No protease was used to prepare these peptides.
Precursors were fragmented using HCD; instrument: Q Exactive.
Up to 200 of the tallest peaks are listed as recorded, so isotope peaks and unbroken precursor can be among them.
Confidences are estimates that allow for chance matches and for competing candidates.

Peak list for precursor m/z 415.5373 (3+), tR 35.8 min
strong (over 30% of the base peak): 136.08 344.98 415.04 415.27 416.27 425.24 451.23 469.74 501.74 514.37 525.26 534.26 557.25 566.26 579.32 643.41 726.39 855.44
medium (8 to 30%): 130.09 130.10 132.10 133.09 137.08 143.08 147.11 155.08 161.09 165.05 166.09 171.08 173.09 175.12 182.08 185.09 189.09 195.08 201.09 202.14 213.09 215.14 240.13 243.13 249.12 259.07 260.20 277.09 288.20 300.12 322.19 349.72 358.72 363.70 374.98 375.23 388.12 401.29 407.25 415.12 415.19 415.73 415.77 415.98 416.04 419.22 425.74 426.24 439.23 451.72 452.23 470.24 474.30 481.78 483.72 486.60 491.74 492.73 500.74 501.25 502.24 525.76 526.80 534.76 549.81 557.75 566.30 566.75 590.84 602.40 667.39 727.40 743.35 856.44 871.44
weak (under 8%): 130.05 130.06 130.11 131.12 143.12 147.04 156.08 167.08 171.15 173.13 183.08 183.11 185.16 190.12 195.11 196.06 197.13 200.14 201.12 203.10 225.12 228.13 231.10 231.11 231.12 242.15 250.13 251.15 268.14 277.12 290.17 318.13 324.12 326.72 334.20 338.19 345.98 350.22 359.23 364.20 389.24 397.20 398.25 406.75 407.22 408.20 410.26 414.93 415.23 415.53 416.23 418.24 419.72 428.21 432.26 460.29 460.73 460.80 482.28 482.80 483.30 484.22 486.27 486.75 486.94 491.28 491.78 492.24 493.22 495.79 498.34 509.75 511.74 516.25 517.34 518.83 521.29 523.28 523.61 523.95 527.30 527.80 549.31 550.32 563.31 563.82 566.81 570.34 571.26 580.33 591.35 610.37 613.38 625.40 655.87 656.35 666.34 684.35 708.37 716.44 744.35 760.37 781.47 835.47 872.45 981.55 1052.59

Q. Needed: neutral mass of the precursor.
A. 1243.590 Da, the result of (m/z minus 1.00728) times 3.

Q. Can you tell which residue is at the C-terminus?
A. F, that is, phenylalanine.

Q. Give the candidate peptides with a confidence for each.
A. LEM[Oxidation]EFKERF, probability 0.99

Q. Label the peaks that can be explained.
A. y1 (166.09) | a2 (215.14) | b2-H2O (225.12) | b2 (243.13) | y4^2 (290.17) | y2 (322.19) | y5^2 (363.70) | y5^2 M+1 (364.20) | y6-H2O^2 (419.22) | y6-H2O^2 M+1 (419.72) | y3 (451.23) | y7-CH4SO^2 (469.74) | y7-CH4SO^2 M+1 (470.24) | y7^2 (501.74) | y7^2 M+1 (502.24) | y8-CH4SO^2 (534.26) | y8-CH4SO^2 M+1 (534.76) | y8-H2O^2 (557.25) | y8-H2O^2 M+1 (557.75) | y8^2 (566.26) | y4 (579.32) | y4 M+1 (580.33) | y5 (726.39) | y5 M+1 (727.40) | y6 (855.44) | y6 M+1 (856.44)

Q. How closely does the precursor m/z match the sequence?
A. The computed m/z is 415.5375; the error is therefore -0.5 ppm.

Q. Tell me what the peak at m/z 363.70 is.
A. What appears at m/z 363.70 is y5^2, namely the last 5 residues (FKERF), charge 2+.

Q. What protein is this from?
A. Integrator complex subunit 1 (INTS1, Q8N201), residues 529 to 537.

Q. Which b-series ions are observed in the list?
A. b2.